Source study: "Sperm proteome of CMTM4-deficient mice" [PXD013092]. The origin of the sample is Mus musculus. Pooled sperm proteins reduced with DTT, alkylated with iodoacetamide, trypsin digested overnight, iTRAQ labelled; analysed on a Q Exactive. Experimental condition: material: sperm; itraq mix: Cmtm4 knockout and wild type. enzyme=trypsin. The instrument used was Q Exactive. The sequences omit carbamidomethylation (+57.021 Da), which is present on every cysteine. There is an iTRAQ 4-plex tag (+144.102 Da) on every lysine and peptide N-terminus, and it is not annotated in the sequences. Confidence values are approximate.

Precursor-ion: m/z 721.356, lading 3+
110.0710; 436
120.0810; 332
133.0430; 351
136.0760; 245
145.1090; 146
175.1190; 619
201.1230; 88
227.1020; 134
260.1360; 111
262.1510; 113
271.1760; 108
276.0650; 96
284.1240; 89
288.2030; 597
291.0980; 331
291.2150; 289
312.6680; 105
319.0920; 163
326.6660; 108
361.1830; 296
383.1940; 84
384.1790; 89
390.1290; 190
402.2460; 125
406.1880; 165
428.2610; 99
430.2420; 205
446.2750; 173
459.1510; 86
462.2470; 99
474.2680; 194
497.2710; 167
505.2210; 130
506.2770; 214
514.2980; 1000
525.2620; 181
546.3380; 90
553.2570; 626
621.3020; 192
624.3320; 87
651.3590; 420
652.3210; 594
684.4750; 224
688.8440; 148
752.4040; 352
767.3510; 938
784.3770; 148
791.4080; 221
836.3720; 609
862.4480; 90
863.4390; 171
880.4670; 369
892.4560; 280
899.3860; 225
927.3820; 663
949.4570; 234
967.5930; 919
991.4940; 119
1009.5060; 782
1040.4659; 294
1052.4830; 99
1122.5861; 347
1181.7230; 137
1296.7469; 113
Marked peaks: 514.2980 is y4; 767.3510 is b5; 1009.5060 is y8; 927.3820 is b6; 553.2570 is b3; 175.1190 is y1; 288.2030 is y2; 652.3210 is b4; 110.0710 is imm H; 651.3590 is y5; 880.4670 is y7; 752.4040 is y6; 133.0430 is imm C(cam); 1122.5861 is y9; 120.0810 is imm F; 1040.4659 is b7; 899.3860 is a6; 525.2620 is a3; 863.4390 is y7-NH3; 497.2710 is y4-NH3; 406.1880 is b2; 145.1090 is tag ion; 227.1020 is int(PE); 991.4940 is y8-H2O; 271.1760 is y2-NH3; 276.0650 is int(DC); 862.4480 is y7-H2O; 624.3320 is a4
Assignment: TCFVDCLIEQTHPEIR (near certain)
Chemical formula: C90[13C]3H148N25[15N]O29S2; Share of listed intensity explained: 60%; Backbone bonds with an ion: 13 of 15; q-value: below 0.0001; Organism: Mus musculus; Order not shown by the fragments: T1-C2, P13-E14